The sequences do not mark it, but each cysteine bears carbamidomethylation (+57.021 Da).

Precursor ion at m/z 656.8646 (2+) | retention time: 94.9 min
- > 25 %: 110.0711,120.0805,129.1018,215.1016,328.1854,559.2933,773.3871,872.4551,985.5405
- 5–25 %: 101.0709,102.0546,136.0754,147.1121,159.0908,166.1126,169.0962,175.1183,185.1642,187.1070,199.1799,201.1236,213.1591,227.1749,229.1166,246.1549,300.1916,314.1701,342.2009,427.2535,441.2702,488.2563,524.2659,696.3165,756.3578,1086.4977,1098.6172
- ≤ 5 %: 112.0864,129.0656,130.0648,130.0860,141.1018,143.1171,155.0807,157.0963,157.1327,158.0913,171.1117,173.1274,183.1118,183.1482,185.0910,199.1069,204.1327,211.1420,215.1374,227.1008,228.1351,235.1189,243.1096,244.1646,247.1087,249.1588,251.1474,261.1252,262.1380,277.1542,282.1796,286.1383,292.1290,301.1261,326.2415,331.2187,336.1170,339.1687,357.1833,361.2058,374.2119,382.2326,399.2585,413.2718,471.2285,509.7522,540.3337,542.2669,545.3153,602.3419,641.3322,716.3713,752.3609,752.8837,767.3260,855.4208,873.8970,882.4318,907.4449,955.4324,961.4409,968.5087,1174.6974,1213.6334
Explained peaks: 101.0709: immonium Q | 112.0864: immonium R-NH3 | 143.1171: int. VA-CO | 158.0913: y(1)-NH3 | 171.1117: int. VA | 175.1183: y(1) | 185.1642: int. LV-CO | 187.1070: a(2) | 199.1799: int. IL-CO | 201.1236: int. DI-CO | 213.1591: int. LV | 215.1016: b(2) | 227.1749: int. IL | 229.1166: int. DI | 243.1096: int. NQ | 246.1549: y(2) | 286.1383: int. DVA | 300.1916: a(3) | 314.1701: int. VDV | 326.2415: int. ILV | 328.1854: b(3) | 342.2009: int. DIL | 357.1833: y(3)-NH3 | 374.2119: y(3) | 413.2718: a(4) | 427.2535: int. LVDV | 441.2702: b(4) | 471.2285: y(4)-NH3 | 488.2563: y(4) | 540.3337: b(5) | 542.2669: y(5)-NH3 | 559.2933: y(5) | 641.3322: y(6)-NH3 | 756.3578: y(7)-NH3 | 773.3871: y(7) | 855.4208: y(8)-NH3 | 872.4551: y(8) | 968.5087: y(9)-NH3 | 985.5405: y(9) | 1098.6172: y(10)
Peptide matches:
- VDILVDVANQAR (almost certain, 99%)
Molecular formula: C56H97N17O19
Monoisotopic mass: 1311.7147 Da
Precursor mass error: -0.0 ppm
Intensity explained: 68%
Backbone bonds with an ion: 9 of 11
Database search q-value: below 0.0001
Source protein: Protein disulfide-isomerase (MEDL_18638, A0A8S3RB33)
Position in protein: 294-305
Precursor neutral mass: 1311.715 Da
Order taken from the database: V1-D2, D6-V7

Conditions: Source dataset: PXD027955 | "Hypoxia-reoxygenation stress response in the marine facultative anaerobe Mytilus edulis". The sample originates from Mytilus edulis. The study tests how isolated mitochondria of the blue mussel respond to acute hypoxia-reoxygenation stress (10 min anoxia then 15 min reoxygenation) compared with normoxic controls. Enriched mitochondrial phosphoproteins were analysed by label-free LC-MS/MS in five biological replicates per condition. Conditions of this sample: material: digestive gland mitochondria; extract: phosphoprotein enrichment; treatment: normoxic control. Proteolysis: trypsin. Run on Q Exactive.